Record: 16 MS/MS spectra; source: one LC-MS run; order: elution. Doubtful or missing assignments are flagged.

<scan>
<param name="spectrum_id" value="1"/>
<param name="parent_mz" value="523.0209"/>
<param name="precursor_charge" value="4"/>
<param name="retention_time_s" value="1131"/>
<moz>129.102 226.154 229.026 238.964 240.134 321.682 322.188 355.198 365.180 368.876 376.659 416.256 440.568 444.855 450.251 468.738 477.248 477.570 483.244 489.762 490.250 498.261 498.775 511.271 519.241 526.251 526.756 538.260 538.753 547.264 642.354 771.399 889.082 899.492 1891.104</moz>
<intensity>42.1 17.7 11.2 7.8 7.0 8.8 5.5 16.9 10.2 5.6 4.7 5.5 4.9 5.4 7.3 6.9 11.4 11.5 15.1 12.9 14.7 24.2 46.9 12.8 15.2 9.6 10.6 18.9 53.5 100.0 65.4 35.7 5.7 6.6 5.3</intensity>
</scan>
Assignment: RRRGEEGHDPKEPEQLR 90%
Molecular formula: C85H141N33O29; Error: -1.3 ppm; Neutral mass: 2088.054 Da; Order not shown by the fragments: R1-H8, P13-E14, Q15-R17
Peak identities: 226.154 [b(3)-H2O++] | 321.682 [y(5)++] | 355.198 [int. PKE] | 365.180 [b(9)+++] | 416.256 [y(3)] | 450.251 [y(7)++] | 483.244 [b(12)+++] | 489.762 [b(8)++] | 498.775 [y(8)++] | 538.260 [b(9)-H2O++] | 538.753 [b(9)-NH3++] | 547.264 [b(9)++] | 642.354 [y(5)] | 771.399 [y(6)] | 899.492 [y(7)]

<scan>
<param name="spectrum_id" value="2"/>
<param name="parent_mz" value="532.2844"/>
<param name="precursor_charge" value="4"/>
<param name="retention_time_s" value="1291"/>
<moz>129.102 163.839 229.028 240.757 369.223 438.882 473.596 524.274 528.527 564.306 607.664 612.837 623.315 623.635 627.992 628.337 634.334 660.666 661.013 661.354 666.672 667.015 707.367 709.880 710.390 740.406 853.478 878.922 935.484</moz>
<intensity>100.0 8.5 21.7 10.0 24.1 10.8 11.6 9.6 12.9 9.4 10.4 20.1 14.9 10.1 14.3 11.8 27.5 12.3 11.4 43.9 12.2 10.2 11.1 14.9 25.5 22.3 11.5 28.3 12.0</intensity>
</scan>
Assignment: KEGKYTPPPHHIGKGEPRP selected as M+1 90%
Molecular formula: C96H149N29O26; Neutral mass: 2125.108 Da (M+1 peak); Order not shown by the fragments: K1-T6, G13-E16, P17-P19
Peak identities: 369.223 [y(3)] | 473.596 [y(13)+++] | 564.306 [y(10)++] | 612.837 [y(11)++] | 661.354 [y(12)++] | 707.367 [b(6)] | 709.880 [y(13)++] | 740.406 [y(7)] | 853.478 [y(8)]

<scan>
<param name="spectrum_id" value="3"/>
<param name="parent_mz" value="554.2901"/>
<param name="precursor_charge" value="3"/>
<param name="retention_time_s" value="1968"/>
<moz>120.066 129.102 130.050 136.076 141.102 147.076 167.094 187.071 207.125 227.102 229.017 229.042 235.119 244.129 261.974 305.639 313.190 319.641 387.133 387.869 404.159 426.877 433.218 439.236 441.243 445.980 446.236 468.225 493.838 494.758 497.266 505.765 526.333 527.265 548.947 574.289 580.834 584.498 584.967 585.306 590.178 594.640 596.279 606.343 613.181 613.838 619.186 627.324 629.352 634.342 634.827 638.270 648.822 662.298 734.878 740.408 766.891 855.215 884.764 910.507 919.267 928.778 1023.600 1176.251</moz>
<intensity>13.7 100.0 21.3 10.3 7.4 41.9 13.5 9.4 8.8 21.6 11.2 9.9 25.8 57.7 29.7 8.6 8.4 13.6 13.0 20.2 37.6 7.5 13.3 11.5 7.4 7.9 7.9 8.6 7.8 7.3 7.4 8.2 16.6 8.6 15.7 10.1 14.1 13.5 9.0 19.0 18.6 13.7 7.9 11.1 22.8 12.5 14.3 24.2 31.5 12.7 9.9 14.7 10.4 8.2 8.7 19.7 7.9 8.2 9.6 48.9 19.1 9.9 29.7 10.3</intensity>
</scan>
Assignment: KC[+57.0215]DPHIGLLHR[+28.0313]GTE 85%
Molecular formula: C71H117N23O21S; Error: -1.8 ppm; Neutral mass: 1659.848 Da; Order not shown by the fragments: C2-D3, G7-L8, H10-E14
Peak identities: 130.050 [y(1)-H2O] | 319.641 [b(5)++] | 387.133 [b(3)-NH3] | 404.159 [b(3)] | 580.834 [y(10)++] | 627.324 [y(5)] | 629.352 [y(11)++] | 638.270 [b(5)] | 740.408 [y(6)] | 766.891 [y(13)++] | 910.507 [y(8)] | 1023.600 [y(9)]

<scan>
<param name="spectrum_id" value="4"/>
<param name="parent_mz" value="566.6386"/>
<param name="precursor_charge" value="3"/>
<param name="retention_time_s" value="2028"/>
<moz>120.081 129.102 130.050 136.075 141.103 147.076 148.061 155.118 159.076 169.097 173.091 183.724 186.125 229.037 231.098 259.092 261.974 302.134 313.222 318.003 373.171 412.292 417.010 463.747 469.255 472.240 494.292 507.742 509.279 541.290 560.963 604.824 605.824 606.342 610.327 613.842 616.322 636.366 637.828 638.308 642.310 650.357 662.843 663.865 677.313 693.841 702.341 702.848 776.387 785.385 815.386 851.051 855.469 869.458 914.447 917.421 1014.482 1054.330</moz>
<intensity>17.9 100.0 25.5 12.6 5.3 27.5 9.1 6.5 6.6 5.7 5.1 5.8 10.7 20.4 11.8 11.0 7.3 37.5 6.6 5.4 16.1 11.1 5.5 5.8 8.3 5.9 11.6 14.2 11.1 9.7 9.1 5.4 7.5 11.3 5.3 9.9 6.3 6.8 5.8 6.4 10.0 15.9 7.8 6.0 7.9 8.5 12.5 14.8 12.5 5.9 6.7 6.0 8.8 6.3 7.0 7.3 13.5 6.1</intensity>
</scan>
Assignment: KALVSGKPAESSAVAATE[-18.0106] 45% or KALVSGKPAESSAVAAT[-18.0106]E 40%
Neutral mass: 1696.894 Da
Peak identities for the leading candidate: 130.050 [y(1)] | 231.098 [y(2)] | 302.134 [y(3)] | 313.222 [b(3)] | 373.171 [y(4)] | 412.292 [b(4)] | 472.240 [y(5)] | 560.963 [p-NH3+++] | 613.842 [b(13)++] | 917.421 [y(10)] | 1014.482 [y(11)]

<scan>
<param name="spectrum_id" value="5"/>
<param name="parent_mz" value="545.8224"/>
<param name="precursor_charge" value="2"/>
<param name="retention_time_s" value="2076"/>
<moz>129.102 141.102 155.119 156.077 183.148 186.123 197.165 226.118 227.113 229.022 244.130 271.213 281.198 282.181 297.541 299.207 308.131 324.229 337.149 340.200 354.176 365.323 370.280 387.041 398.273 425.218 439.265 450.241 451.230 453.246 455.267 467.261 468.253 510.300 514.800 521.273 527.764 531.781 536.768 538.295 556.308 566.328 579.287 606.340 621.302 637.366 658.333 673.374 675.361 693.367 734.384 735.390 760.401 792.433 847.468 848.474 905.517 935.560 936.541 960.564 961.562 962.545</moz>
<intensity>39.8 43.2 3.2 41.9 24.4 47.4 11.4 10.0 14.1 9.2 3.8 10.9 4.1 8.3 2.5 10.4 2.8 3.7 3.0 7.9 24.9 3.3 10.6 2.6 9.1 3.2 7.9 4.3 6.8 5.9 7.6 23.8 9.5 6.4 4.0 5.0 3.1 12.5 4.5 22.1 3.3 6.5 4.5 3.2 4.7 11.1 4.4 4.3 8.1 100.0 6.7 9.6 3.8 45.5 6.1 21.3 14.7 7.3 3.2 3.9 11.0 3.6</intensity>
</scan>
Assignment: [+57.0215]-KLVPQQLAH 80% or K[+57.0215]LVPQQLAH 10%
Neutral mass: 1089.630 Da
Peak identities for the leading candidate: 156.077 [y(1)] | 186.123 [b(1)] | 226.118 [y(4)-NH3++] | 227.113 [y(2)] | 271.213 [a(2)] | 281.198 [b(2)-H2O] | 282.181 [b(2)-NH3] | 299.207 [b(2)] | 340.200 [y(3)] | 354.176 [int. PQQ] | 370.280 [a(3)] | 398.273 [b(3)] | 450.241 [y(4)-H2O] | 451.230 [y(4)-NH3] | 453.246 [int. VPQQ] | 467.261 [int. PQQL] | 468.253 [y(4)] | 538.295 [int. PQQLA] | 579.287 [y(5)-NH3] | 693.367 [y(6)] | 792.433 [y(7)] | 905.517 [y(8)] | 935.560 [b(8)]

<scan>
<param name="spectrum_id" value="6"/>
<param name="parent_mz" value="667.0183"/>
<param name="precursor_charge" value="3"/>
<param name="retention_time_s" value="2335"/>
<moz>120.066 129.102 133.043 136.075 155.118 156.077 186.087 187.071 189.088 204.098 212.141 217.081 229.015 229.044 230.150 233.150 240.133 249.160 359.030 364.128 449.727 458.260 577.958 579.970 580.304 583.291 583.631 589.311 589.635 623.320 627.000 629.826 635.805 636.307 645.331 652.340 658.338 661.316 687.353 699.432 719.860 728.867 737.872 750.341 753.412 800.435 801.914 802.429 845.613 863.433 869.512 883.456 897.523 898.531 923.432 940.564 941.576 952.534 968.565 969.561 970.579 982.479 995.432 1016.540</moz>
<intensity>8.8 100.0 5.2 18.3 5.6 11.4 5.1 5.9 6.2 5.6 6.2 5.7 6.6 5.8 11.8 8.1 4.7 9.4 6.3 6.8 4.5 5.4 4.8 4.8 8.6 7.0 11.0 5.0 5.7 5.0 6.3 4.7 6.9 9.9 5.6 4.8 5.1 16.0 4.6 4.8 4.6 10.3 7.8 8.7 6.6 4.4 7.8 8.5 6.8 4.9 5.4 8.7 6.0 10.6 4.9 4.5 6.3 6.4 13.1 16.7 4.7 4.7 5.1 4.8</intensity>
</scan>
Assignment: KTVEKITSEGGDGATKYIT selected as M+1 99%
Molecular formula: C86H144N22O32; Neutral mass: 1998.033 Da (M+1 peak); Order not shown by the fragments: K1-T2, V3-E4, K5-I6, T7-E9, G10-D12, G13-A14
Peak identities: 120.066 [y(1)] | 136.075 [immonium Y] | 212.141 [b(2)-H2O] | 230.150 [b(2)] | 233.150 [y(2)] | 458.260 [b(4)] | 623.320 [b(12)++] | 687.353 [b(14)++] | 699.432 [b(6)] | 728.867 [b(15)-H2O++] | 737.872 [b(15)++] | 753.412 [y(7)] | 801.914 [b(16)++] | 869.512 [b(8)-H2O] | 883.456 [b(17)++] | 982.479 [y(10)]

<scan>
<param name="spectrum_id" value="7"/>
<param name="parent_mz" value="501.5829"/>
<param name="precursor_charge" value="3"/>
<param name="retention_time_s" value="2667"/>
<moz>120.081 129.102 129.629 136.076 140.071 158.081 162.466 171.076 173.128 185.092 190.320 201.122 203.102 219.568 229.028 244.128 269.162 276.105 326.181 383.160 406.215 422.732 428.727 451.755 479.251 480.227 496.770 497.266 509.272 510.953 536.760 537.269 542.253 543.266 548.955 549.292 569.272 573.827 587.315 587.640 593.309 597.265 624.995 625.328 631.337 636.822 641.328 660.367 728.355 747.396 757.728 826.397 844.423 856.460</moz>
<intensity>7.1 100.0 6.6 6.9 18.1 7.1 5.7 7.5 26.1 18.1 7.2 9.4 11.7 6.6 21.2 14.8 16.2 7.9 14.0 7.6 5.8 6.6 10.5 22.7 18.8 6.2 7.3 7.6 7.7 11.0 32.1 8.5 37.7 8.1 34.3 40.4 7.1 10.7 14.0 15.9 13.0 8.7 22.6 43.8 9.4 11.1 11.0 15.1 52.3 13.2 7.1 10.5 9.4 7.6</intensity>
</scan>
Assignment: ETSLDTKSVSEGHL 99%
Molecular formula: C62H103N17O26; Error: +0.6 ppm; Neutral mass: 1501.727 Da; Order not shown by the fragments: E1-T2, S10-E11, H13-L14
Peak identities: 203.102 [a(2)] | 269.162 [y(2)] | 326.181 [y(3)] | 428.727 [y(8)++] | 479.251 [y(9)++] | 536.760 [y(10)++] | 542.253 [y(5)] | 593.309 [y(11)++] | 636.822 [y(12)++] | 641.328 [y(6)] | 728.355 [y(7)] | 856.460 [y(8)]

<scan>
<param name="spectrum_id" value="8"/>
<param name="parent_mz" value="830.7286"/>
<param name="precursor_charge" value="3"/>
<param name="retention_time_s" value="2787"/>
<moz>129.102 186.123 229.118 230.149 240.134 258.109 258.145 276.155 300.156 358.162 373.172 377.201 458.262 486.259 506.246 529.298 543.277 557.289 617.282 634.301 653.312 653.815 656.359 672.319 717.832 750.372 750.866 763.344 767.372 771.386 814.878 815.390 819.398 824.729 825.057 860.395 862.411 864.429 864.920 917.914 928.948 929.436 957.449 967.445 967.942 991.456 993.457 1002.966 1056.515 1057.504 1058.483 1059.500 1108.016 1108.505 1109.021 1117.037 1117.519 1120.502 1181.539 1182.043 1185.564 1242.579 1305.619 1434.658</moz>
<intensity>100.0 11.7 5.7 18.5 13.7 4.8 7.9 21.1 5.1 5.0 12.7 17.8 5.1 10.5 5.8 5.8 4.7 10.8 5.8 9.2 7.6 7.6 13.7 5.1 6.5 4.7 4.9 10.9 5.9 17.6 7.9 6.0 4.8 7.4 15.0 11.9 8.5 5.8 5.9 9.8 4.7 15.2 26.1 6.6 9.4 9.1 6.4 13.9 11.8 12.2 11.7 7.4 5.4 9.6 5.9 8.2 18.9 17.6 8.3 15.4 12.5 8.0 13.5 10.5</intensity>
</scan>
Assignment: KEDIAVN[+0.9840]GEVEGKEEVEQETKE 99%
Molecular formula: C103H168N26O45; Error: -0.7 ppm; Neutral mass: 2489.164 Da; Order not shown by the fragments: G8-E9, K21-E22
Peak identities: 186.123 [int. GK] | 229.118 [int. DI] | 230.149 [a(2)] | 240.134 [b(2)-H2O] | 258.109 [int. EQ] | 258.145 [b(2)] | 276.155 [y(2)] | 300.156 [int. DIA] | 358.162 [int. EDI] | 373.172 [b(3)] | 377.201 [y(3)] | 458.262 [a(4)] | 486.259 [b(4)] | 506.246 [y(4)] | 529.298 [a(5)] | 557.289 [b(5)] | 617.282 [y(5)-NH3] | 634.301 [y(5)] | 653.312 [y(11)++] | 653.815 [y(11)++ 13C] | 656.359 [b(6)] | 717.832 [y(12)++] | 750.372 [b(14)++] | 763.344 [y(6)] | 767.372 [y(13)++] | 771.386 [b(7)] | 814.878 [b(15)++] | 824.729 [p-H2O+++] | 825.057 [p-NH3+++] | 860.395 [y(15)++] | 862.411 [y(7)] | 864.429 [b(16)++] | 917.914 [y(16)++] | 928.948 [b(17)++] | 957.449 [b(9)] | 967.445 [y(17)++] | 967.942 [y(17)++ 13C] | 991.456 [y(8)] | 1002.966 [y(18)++] | 1056.515 [b(10)] | 1057.504 [b(19)++] | 1059.500 [y(19)++] | 1108.016 [b(20)++] | 1108.505 [y(20)-NH3++] | 1117.037 [y(20)++] | 1120.502 [y(9)] | 1181.539 [y(21)++] | 1182.043 [y(21)++ 13C] | 1185.564 [b(11)] | 1242.579 [b(12)] | 1305.619 [y(11)] | 1434.658 [y(12)]

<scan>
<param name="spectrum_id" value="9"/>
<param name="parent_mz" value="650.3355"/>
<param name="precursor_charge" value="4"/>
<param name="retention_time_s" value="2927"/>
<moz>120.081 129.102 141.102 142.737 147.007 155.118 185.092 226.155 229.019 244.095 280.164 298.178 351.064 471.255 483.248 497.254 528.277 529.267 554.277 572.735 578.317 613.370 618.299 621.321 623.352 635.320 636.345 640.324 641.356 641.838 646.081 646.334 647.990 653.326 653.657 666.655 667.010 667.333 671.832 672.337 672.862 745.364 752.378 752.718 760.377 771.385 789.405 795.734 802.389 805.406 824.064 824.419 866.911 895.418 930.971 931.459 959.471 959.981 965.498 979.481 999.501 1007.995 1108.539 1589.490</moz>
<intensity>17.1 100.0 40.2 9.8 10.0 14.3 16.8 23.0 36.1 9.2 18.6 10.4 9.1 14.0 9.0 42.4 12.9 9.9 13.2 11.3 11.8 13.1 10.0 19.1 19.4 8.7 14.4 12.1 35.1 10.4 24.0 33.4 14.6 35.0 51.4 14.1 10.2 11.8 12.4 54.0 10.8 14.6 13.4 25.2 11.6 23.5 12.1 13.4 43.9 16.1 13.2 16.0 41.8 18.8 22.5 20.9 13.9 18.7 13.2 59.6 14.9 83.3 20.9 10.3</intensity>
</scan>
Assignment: K[+57.0215]SAPSIPKENFSC[+57.0215]LTRLDHNRA 15% or [+57.0215]-KSAPSIPKENFSC[+57.0215]LTRLDHNRA 10%
Neutral mass: 2597.313 Da
Peak identities for the leading candidate: 120.081 [immonium F] | 483.248 [y(8)-NH3++] | 497.254 [y(4)] | 528.277 [b(5)] | 623.352 [b(6)-H2O] | 641.356 [b(6)] | 646.081 [p-NH3++++] | 646.334 [p-NH3++++ 13C] | 653.326 [y(16)+++] | 653.657 [y(16)+++ 13C] | 671.832 [y(11)++] | 745.364 [y(12)++] | 752.378 [b(13)++] | 802.389 [y(13)++] | 866.911 [y(14)++] | 930.971 [y(15)++] | 965.498 [y(8)-NH3] | 979.481 [y(16)++]

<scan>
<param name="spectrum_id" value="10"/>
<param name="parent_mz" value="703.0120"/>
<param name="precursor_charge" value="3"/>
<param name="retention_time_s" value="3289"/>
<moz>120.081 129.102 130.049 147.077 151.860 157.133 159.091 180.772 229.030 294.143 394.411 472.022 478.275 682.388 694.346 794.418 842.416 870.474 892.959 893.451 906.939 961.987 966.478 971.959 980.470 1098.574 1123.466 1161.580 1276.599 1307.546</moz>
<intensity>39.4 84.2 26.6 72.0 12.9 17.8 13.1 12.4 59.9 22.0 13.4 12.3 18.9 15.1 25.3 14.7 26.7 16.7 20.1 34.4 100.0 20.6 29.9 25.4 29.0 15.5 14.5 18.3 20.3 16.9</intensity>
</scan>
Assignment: KTRQVC[+57.0215]PLDNREWEFQ selected as M+1 90%
Molecular formula: C91H140N28O28S; Neutral mass: 2106.014 Da (M+1 peak); Order not shown by the fragments: K1-P7, N10-W13
Peak identities: 120.081 [immonium F] | 130.049 [y(1)-NH3] | 147.077 [y(1)] | 159.091 [immonium W] | 294.143 [y(2)] | 842.416 [b(13)++] | 870.474 [b(7)] | 906.939 [b(14)++] | 971.959 [b(15)-NH3++] | 980.470 [b(15)++] | 1098.574 [b(9)] | 1123.466 [y(8)]

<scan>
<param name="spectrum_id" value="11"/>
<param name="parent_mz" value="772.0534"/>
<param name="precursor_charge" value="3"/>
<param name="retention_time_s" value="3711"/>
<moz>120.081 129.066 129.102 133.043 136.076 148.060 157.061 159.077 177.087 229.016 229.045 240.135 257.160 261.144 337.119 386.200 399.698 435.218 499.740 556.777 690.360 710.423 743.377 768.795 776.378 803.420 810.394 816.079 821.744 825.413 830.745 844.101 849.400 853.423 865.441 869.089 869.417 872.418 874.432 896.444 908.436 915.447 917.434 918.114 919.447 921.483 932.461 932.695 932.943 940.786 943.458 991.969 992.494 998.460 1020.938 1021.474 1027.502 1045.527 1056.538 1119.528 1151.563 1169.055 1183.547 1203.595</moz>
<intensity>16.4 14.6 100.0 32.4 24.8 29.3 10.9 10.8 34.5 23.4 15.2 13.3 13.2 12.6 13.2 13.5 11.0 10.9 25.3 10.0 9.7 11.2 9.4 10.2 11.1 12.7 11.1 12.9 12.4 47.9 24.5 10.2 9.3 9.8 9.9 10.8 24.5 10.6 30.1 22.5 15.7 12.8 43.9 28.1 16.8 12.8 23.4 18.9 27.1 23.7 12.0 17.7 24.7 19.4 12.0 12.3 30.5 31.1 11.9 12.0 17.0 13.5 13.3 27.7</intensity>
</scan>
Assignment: KH[+57.0215]QAFEAELSANQSRIDALE 50% or KHQAFE[+57.0215]AELSANQSRIDALE 15%
Neutral mass: 2313.138 Da
Peak identities for the leading candidate: 120.081 [immonium F] | 148.060 [y(1)] | 261.144 [y(2)] | 386.200 [int. LSAN] | 399.698 [b(6)++] | 435.218 [b(7)++] | 499.740 [b(8)++] | 803.420 [y(7)] | 869.417 [b(7)] | 932.461 [y(17)++] | 991.969 [b(17)++] | 998.460 [b(8)] | 1027.502 [b(18)++] | 1045.527 [y(9)] | 1203.595 [y(11)]

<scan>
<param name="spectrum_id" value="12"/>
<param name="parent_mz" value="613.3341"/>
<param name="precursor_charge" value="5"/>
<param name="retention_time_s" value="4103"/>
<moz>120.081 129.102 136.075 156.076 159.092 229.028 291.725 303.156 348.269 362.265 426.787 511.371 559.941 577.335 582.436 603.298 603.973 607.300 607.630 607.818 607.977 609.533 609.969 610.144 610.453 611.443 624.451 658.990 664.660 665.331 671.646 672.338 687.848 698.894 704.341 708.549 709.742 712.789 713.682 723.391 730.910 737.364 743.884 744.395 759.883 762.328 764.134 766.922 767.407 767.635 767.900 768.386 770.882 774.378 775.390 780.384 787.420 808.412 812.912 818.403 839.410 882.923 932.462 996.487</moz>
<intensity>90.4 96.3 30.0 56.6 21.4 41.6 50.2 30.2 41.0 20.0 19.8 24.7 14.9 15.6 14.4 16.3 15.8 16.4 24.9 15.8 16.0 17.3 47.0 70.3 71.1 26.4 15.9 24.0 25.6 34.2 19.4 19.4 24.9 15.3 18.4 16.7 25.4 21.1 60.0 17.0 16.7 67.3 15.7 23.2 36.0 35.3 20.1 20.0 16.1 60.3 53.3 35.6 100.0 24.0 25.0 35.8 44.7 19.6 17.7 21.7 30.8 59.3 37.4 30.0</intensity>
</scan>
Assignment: KRLLVLEAFQVSHPC[+57.0215]RQPDTPTELRA selected as M+1 90%
Molecular formula: C134H221N41O39S; Neutral mass: 3061.634 Da (M+1 peak); Order not shown by the fragments: K1-L4, V5-L6, P14-D19, T20-A26
Peak identities: 120.081 [immonium F] | 362.265 [b(6)++] | 426.787 [b(7)++] | 511.371 [b(4)] | 559.941 [y(14)+++] | 609.533 [p-H2O^5] | 664.660 [y(17)+++] | 713.682 [y(18)+++] | 737.364 [y(19)+++] | 770.882 [y(13)++] | 780.384 [y(20)+++] | 787.420 [y(7)] | 839.410 [y(14)++] | 882.923 [y(15)++] | 932.462 [y(16)++] | 996.487 [y(17)++]

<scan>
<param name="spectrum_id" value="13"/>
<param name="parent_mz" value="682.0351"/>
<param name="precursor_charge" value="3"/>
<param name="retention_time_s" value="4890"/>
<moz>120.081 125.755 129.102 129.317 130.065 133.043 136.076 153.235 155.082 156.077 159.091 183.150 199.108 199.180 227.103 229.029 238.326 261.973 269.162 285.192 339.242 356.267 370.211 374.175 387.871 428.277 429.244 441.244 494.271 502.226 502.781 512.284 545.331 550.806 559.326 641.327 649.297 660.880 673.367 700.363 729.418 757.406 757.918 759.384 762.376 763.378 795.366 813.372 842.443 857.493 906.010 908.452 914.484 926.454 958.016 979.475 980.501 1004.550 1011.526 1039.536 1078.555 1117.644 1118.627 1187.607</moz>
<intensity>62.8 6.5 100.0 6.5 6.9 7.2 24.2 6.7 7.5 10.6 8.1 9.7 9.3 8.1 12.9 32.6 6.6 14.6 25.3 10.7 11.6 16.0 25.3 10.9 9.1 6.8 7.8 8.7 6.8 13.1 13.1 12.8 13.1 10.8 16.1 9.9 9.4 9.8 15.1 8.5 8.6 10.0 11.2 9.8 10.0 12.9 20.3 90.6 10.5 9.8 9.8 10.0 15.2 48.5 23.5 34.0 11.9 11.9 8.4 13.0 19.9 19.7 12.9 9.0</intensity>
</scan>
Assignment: KKVPEFQFLIGDEAATHL selected as M+1 99%
Molecular formula: C95H147N23O27; Neutral mass: 2043.083 Da (M+1 peak); Order not shown by the fragments: P4-F6, G11-D12, H17-L18
Peak identities: 120.081 [immonium F] | 129.102 [b(2)++] | 199.108 [int. PE-CO] | 227.103 [int. PE] | 269.162 [y(2)] | 339.242 [b(3)-NH3] | 356.267 [b(3)] | 370.211 [y(3)] | 429.244 [b(7)++] | 441.244 [y(4)] | 494.271 [y(5)-H2O] | 502.226 [int. PEFQ] | 502.781 [b(8)++] | 512.284 [y(5)] | 550.806 [b(9)-NH3++] | 559.326 [b(9)++] | 641.327 [y(6)] | 649.297 [int. PEFQF] | 729.418 [b(6)] | 757.406 [b(13)-H2O++] | 795.366 [y(8)-H2O] | 813.372 [y(8)] | 857.493 [b(7)] | 908.452 [y(9)-H2O] | 926.454 [y(9)] | 958.016 [y(17)++] | 1004.550 [b(8)] | 1039.536 [y(10)] | 1117.644 [b(9)]

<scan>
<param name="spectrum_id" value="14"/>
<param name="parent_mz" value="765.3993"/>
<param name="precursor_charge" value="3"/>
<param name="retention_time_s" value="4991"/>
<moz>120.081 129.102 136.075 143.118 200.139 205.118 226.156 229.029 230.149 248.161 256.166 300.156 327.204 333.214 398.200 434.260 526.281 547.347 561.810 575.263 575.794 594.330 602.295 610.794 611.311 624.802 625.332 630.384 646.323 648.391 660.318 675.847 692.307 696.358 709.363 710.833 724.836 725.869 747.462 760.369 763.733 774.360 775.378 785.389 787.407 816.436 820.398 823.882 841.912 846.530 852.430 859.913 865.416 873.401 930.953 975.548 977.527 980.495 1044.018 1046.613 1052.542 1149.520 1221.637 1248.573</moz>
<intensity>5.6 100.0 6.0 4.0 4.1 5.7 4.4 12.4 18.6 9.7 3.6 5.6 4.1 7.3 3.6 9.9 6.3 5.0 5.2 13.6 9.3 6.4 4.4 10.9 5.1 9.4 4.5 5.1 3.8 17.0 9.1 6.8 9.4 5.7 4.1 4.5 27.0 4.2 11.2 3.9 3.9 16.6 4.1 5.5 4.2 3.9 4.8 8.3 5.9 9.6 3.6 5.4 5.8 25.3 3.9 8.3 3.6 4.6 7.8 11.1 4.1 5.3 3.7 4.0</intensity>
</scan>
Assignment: KAES[+79.9663]PVKEEAVAEVVTITKSV 95%
Molecular formula: C97H169N24O37P; Error: -2.5 ppm; Neutral mass: 2293.176 Da; Order not shown by the fragments: K1-A2, E3-V6, E8-A10, S20-V21
Peak identities: 200.139 [b(2)] | 205.118 [y(2)] | 300.156 [int. EAV] | 333.214 [y(3)] | 398.200 [b(4)-H3PO4] | 434.260 [y(4)] | 526.281 [b(10)-H3PO4++] | 547.347 [y(5)] | 575.263 [b(10)++] | 594.330 [b(6)-H3PO4] | 624.802 [b(11)++] | 630.384 [y(6)-H2O] | 648.391 [y(6)] | 660.318 [b(12)++] | 675.847 [b(13)-H3PO4++] | 692.307 [b(6)] | 724.836 [b(13)++] | 747.462 [y(7)] | 820.398 [b(7)] | 846.530 [y(8)] | 865.416 [b(16)-H2O++] | 980.495 [b(9)-H3PO4] | 1046.613 [y(10)] | 1149.520 [b(10)] | 1221.637 [b(12)-H3PO4] | 1248.573 [b(11)]

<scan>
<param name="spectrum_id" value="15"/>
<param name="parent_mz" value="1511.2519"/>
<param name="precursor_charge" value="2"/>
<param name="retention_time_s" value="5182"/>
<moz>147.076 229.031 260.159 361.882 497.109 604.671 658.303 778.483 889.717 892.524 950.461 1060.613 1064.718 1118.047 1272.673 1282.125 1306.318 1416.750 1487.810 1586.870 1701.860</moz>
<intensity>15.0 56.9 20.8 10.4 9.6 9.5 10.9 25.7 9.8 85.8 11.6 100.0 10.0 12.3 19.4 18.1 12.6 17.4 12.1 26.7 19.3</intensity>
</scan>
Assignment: KPTPIQLNPAPDGSAVN[+0.9840]GTSSAETNLEALQ 85% or KPTPIQLNPAPDGSAVNGTSSAETN[+0.9840]LEALQ 5%
Molecular formula: C128H209N35O49; Error: -1.5 ppm; Neutral mass: 3020.489 Da; Order not shown by the fragments: K1-L7, P9-A10, P11-D12, G13-S14, G18-A28
Peak identities for the leading candidate: 147.076 [y(1)] | 260.159 [y(2)] | 778.483 [b(7)] | 892.524 [b(8)] | 1060.613 [b(10)] | 1272.673 [b(12)] | 1416.750 [b(14)] | 1487.810 [b(15)] | 1586.870 [b(16)] | 1701.860 [b(17)]

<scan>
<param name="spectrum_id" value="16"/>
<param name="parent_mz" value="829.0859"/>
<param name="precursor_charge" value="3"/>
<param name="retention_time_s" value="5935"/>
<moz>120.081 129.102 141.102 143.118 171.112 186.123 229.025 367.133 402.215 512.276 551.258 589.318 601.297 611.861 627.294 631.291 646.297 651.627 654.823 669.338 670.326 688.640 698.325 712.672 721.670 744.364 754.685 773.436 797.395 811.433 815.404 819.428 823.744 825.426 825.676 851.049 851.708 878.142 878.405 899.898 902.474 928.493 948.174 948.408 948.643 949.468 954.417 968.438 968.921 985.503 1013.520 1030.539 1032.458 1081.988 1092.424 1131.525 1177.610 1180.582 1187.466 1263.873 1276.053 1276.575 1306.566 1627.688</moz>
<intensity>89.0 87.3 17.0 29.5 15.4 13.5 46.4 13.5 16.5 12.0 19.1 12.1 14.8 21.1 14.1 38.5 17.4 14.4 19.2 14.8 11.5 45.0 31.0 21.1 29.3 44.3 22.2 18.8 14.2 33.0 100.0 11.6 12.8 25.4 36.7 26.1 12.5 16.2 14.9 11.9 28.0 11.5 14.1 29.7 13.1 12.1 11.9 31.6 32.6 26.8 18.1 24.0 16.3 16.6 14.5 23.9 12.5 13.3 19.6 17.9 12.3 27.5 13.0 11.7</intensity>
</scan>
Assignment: GKSC[+57.0215]RTITFEQFQEALEELAK 90%
Molecular formula: C108H173N29O36S; Error: +1.6 ppm; Neutral mass: 2484.236 Da; Order not shown by the fragments: G1-K2, S3-I7, T8-E10, A15-L16, E17-K21
Peak identities: 120.081 [immonium F] | 129.102 [y(1)-H2O] | 186.123 [b(2)] | 402.215 [b(7)++] | 589.318 [y(5)] | 646.297 [b(11)-NH3++] | 654.823 [b(11)++] | 773.436 [y(7)] | 902.474 [y(8)] | 1013.520 [y(9)-NH3] | 1030.539 [y(9)] | 1177.610 [y(10)] | 1180.582 [b(10)]

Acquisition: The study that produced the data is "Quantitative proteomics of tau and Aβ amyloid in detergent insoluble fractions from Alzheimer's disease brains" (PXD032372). Source species: Homo sapiens. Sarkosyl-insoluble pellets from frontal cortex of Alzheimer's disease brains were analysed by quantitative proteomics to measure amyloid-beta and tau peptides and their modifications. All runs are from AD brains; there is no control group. The sample: material: frontal cortex; clinical group: Alzheimer's disease. The protease used was Lys-N. Instrument: Orbitrap Eclipse (fragmentation by HCD).